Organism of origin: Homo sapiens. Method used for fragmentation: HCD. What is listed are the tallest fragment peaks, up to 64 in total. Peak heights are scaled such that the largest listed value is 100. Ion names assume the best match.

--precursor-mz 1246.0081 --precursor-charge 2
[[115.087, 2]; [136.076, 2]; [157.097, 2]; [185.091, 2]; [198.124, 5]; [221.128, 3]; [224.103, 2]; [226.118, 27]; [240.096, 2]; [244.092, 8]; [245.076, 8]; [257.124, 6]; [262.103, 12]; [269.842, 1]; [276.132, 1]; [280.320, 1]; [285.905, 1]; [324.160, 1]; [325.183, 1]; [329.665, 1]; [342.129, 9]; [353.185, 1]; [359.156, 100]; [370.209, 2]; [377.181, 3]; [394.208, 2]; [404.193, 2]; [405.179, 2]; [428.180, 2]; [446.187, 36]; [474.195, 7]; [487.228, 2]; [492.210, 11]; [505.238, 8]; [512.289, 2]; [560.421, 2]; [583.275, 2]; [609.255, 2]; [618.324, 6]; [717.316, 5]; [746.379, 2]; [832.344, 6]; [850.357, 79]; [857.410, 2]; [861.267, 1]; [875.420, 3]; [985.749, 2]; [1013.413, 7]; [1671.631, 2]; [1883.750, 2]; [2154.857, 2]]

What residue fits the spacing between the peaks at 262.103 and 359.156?
The difference is 97.053, which corresponds to proline (P), residue mass 97.053.

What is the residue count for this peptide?
The peptide has 21 residues.

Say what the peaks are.
262.103 is y2; 359.156 is y3; 446.187 is y4; 609.255 is y5; 850.357 is y8; 1013.413 is y9; 377.181 is b3; 505.238 is b4; 618.324 is b5; 746.379 is b6; 875.420 is b7; 244.092 is y2-H2O; 245.076 is y2-NH3; 342.129 is y3-NH3; 428.180 is y4-H2O; 832.344 is y8-H2O; 487.228 is b4-H2O; 857.410 is b7-H2O; 221.128 is a2; 157.097 is SP-CO internal; 185.091 is SP internal; 198.124 is PQ-CO internal; 226.118 is PQ internal; 257.124 is QQ internal; 276.132 is FQ internal; 370.209 is QQI internal; 404.193 is FQQ internal; 405.179 is YPGS internal; 492.210 is PGSYS internal; 136.076 is imm. Y

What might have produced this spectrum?
1. TFQQIQEEEDDDYPGSYSPQD	99%

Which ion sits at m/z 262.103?
m/z 262.103 = y2; the last 2 residues (QD), charge 1+.

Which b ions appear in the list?
b3, b4, b5, b6 and b7.

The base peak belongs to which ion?
For m/z 359.156, the assignment is y3: the last 3 residues (PQD), charge 1+.

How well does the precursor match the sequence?
From the calculated m/z, 1246.0064, an error of +1.3 ppm follows.